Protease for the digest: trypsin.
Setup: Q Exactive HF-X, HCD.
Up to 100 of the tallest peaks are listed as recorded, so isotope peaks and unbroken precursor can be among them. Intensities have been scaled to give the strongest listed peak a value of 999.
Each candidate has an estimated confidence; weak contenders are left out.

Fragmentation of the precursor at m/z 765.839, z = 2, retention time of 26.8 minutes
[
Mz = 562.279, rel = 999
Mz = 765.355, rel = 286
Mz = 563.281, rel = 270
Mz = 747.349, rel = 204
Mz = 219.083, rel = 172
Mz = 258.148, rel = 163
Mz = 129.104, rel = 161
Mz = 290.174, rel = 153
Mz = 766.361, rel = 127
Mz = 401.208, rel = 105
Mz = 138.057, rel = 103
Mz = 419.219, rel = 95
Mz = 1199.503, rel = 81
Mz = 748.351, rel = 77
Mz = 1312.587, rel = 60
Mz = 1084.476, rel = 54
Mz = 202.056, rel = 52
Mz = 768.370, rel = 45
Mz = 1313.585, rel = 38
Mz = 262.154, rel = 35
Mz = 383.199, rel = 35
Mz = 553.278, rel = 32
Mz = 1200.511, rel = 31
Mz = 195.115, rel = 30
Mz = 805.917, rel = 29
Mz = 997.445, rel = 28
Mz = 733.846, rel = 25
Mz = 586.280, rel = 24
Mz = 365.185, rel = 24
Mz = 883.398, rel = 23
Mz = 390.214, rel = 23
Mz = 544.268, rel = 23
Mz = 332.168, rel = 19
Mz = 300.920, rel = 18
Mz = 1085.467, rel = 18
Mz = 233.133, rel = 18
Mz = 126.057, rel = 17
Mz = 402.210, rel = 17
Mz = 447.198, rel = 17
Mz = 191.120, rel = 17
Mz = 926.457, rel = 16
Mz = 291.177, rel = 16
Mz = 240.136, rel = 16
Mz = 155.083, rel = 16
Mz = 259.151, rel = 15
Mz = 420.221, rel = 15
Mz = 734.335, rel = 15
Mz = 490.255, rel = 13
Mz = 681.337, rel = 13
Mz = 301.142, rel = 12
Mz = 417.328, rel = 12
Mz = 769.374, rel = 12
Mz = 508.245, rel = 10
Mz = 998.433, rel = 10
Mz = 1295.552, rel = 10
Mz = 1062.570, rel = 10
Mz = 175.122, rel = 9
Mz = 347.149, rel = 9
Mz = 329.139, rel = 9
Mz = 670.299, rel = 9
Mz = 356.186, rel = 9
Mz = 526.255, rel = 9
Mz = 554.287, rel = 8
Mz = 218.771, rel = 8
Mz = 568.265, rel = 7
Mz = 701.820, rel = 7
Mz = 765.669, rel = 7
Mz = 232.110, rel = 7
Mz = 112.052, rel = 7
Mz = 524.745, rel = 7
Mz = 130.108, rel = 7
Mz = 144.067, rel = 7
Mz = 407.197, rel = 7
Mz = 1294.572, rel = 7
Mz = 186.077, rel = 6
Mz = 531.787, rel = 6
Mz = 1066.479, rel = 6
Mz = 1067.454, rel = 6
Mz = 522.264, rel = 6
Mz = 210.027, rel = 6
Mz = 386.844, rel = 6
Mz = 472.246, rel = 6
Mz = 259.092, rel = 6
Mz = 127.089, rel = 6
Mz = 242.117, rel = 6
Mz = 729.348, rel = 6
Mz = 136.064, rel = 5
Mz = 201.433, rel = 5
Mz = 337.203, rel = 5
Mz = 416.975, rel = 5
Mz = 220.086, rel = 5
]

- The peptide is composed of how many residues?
  13 residues.

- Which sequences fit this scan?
  AM(ox)IDSNDSQYQSR
Chance of being right: 0.99

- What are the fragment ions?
  155.083 -> b_2-CH4SO, 175.122 -> y_1, 219.083 -> b_2, 220.086 -> b_2 13C, 262.154 -> y_2, 332.168 -> b_3, 383.199 -> b_4-CH4SO, 390.214 -> y_3, 447.198 -> b_4, 553.278 -> y_4, 681.337 -> y_5, 768.370 -> y_6, 769.374 -> y_6 13C, 883.398 -> y_7, 997.445 -> y_8, 1067.454 -> y_9-NH3, 1084.476 -> y_9, 1199.503 -> y_10, 1200.511 -> y_10 13C, 1294.572 -> y_11-H2O, 1295.552 -> y_11-NH3, 1312.587 -> y_11, 1313.585 -> y_11 13C

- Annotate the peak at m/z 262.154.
  m/z 262.154 is identified as y_2, representing the last 2 residues (SR), charge 1+.

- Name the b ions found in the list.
  b2, b3 and b4.

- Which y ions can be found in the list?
  y1, y2, y3, y4, y5, y6, y7, y8, y9, y10 and y11.